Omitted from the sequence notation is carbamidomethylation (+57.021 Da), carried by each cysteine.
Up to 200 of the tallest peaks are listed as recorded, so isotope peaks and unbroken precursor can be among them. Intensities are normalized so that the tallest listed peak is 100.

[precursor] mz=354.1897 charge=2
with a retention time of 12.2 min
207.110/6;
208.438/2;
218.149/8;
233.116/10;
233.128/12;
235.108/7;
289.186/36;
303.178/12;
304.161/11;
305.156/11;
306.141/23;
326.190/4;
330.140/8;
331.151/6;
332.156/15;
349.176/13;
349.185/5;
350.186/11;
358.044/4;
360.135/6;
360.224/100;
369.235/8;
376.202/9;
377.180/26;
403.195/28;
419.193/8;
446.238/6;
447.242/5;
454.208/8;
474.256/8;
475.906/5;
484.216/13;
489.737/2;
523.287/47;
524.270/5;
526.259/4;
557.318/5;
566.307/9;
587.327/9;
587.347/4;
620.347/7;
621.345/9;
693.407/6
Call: SPYAAAK, probability 99%
Modified residues: none | Matched intensity: 49% | Cleavages seen: 5 of 6 | Protein match: GDP-mannose 4,6-dehydratase (gmd, A0A0H3C5Y5) | Protein's organism: Caulobacter vibrioides | Measured neutral mass: 706.365 Da | Order taken from the database: A6-K7
Identified fragments: 360.224 -> y4; 523.287 -> y5; 289.186 -> y3; 403.195 -> internal PYAA; 377.180 -> internal YAAA; 330.140 -> b3-H2O; 218.149 -> y2; 419.193 -> b4; 620.347 -> y6

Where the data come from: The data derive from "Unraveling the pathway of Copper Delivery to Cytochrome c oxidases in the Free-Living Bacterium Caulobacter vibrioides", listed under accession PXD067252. Sample organism: Caulobacter vibrioides NA1000. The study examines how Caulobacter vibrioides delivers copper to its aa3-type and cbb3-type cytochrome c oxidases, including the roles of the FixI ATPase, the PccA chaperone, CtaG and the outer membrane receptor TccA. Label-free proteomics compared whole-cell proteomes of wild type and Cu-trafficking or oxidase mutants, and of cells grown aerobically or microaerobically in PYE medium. Conditions of this sample: strain: NA1000; material: whole cells. The protease used was trypsin. Source instrument: timsTOF Pro.